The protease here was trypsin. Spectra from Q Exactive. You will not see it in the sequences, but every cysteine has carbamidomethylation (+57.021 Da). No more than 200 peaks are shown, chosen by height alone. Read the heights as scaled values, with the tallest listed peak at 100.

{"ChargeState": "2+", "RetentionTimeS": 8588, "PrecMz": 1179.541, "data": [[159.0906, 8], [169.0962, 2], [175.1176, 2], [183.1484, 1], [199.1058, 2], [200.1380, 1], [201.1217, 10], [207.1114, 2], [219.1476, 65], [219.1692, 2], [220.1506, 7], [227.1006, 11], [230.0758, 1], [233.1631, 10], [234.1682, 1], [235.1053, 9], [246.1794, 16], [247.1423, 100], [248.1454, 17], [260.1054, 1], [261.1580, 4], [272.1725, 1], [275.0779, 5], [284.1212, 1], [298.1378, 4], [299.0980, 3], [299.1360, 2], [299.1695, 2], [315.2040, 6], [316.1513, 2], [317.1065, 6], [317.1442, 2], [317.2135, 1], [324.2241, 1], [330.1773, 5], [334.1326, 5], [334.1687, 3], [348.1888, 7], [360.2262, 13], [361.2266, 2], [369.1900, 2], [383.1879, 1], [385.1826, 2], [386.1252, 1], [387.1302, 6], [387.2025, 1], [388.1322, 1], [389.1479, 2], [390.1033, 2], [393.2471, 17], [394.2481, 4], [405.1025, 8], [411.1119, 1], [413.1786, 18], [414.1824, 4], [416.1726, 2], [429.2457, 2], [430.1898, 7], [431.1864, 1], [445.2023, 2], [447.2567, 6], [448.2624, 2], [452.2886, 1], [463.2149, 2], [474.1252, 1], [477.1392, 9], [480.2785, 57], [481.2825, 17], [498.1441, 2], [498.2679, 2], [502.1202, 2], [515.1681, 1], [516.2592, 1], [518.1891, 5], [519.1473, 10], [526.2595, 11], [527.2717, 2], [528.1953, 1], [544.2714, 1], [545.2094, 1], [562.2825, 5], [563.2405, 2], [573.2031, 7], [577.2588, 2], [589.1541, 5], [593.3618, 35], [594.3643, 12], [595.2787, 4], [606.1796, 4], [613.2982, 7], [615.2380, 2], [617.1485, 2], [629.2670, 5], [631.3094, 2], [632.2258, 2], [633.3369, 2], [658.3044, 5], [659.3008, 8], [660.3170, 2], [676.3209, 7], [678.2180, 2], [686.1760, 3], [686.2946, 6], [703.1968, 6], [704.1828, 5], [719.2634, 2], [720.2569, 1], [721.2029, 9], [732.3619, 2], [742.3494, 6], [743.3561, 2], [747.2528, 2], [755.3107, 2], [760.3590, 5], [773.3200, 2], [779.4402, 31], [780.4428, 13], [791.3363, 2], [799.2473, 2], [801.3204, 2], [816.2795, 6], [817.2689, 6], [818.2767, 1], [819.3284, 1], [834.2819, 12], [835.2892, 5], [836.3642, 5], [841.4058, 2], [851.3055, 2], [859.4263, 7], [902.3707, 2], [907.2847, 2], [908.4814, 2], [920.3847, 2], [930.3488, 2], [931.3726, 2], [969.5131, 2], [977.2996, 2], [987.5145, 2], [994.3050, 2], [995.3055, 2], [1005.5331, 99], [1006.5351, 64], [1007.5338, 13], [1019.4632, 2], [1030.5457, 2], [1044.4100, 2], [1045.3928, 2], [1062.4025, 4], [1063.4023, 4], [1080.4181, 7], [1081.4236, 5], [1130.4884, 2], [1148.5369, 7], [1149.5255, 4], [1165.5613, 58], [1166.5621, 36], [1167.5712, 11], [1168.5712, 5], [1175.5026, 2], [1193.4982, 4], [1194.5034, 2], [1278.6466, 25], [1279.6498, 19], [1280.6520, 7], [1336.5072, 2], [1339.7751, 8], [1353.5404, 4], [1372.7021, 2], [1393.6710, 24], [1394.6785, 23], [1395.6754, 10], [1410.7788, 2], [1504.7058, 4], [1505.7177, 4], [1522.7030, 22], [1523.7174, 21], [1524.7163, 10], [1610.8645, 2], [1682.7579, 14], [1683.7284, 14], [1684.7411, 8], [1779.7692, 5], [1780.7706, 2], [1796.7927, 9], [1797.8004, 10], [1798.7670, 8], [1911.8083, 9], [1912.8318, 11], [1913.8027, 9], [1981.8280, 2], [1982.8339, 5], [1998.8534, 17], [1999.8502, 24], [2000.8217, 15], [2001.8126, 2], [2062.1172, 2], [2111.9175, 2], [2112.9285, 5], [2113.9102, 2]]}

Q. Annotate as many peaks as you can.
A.
y2: 246.18
y3: 393.25
y4: 480.28
y5: 593.36
y6: 779.44
y7: 908.48
y8: 1005.53
y9: 1165.56
y10: 1278.65
y12: 1522.70
y13: 1682.76
y14: 1796.79
y15: 1911.81
y16: 1998.85
y17: 2111.92
b2: 247.14
b3: 360.23
b4: 447.26
b5: 562.28
b6: 676.32
b7: 836.36
b9: 1080.42
b10: 1193.50
b11: 1353.54
y8-H2O: 987.51
y9-NH3: 1148.54
y10-NH3²⁺: 631.31
y12-H2O: 1504.71
y14-NH3: 1779.77
y16-NH3: 1981.83
b4-H2O: 429.25
b5-H2O: 544.27
b6-NH3: 659.30
b7-NH3: 819.33
b9-H2O: 1062.40
b10-H2O: 1175.50
b11-NH3: 1336.51
a2: 219.15
internal PE-CO: 199.11
internal IS: 201.12
internal SF-CO: 207.11
internal PE: 227.10
internal DN: 230.08
internal FI-CO: 233.16
internal SF: 235.11
internal FI: 261.16
internal NC: 275.08
internal SDN-H2O: 299.10
internal SDN: 317.11
internal FIS-H2O: 330.18
internal FIS: 348.19
internal WLS-H2O: 369.19
internal CPE: 387.13
internal WLS: 387.20
internal DNC: 390.10
internal CDE: 405.10
internal PEW: 413.18
internal ISDN: 430.19
internal FISD: 463.21
internal SDNC: 477.14
internal CDEL: 518.19
internal NCDE: 519.15
internal PEWL: 526.26
internal PEWLS: 613.30
internal PEWLSF: 760.36
imm W: 159.09
a2 iso1: 220.15
internal FI-CO iso1: 234.17
b2 iso1: 248.15
b3 iso1: 361.23
internal CPE iso1: 388.13
y3 iso1: 394.25
internal PEW iso1: 414.18
b4 iso1: 448.26
y4 iso1: 481.28
y5 iso1: 594.36
y6 iso1: 780.44
y8 iso1: 1006.54
y8 iso2: 1007.53
b9-H2O iso1: 1063.40
b9 iso1: 1081.42
y9 iso1: 1166.56
y9 iso2: 1167.57
y9 iso3: 1168.57
b10 iso1: 1194.50
y10 iso1: 1279.65
y10 iso2: 1280.65
y12-H2O iso1: 1505.72
y12 iso1: 1523.72
y12 iso2: 1524.72
y14-NH3 iso1: 1780.77
y14 iso1: 1797.80
y16-NH3 iso1: 1982.83
y16 iso1: 1999.85

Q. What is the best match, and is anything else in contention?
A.
#1 VFISDNCDELCPEWLSFVK | 0.95

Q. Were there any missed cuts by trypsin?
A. Count: 0.

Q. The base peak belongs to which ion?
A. Identity of m/z 247.1423: b2 - the first 2 residues (VF), charge 1+.

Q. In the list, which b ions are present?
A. b2, b3, b4, b5, b6, b7, b9, b10 and b11.

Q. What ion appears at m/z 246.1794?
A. mz=246.1794; ion=y2; description=the last 2 residues (VK), charge 1+